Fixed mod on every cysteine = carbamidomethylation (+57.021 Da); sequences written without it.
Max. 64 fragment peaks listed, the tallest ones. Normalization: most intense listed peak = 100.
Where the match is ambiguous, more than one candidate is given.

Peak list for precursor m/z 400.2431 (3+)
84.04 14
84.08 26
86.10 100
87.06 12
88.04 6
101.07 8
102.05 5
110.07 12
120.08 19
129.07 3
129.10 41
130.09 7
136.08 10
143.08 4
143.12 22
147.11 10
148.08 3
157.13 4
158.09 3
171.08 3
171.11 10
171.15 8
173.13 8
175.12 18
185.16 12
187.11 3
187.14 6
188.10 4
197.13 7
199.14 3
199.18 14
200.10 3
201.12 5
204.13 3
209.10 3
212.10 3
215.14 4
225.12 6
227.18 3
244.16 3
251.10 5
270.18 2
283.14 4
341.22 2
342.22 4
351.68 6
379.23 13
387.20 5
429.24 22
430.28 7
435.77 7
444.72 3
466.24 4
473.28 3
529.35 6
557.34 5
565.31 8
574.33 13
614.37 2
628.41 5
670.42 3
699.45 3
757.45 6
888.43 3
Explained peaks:
84.08,K-17 immonium
86.10,L/I immonium
87.06,a1
129.10,y1-18
130.09,y1-17
147.11,y1
188.10,a2
201.12,y2-17
283.14,internal PNA
379.23,y7^2
429.24,y4
435.77,y8^2
557.34,y5
670.42,y6
757.45,y7
Best hit: NTLLSLKPNAK [99%]
Mods: none | Calculated monoisotopic mass: 1197.7081 Da | Precursor mass error: -0.5 ppm | Explained intensity: 46% | Bond coverage: 6 of 10 | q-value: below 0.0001 | Organism: Phaeodactylum tricornutum | Precursor neutral mass: 1197.707 Da | Order not shown by the fragments: N1-L3, P8-A10

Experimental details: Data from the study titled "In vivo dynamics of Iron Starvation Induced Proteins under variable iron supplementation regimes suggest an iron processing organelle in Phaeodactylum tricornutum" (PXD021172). Taxonomy: Phaeodactylum tricornutum. Experimental condition: material: cells. Proteolysis: trypsin. Spectra were acquired on Q Exactive Plus.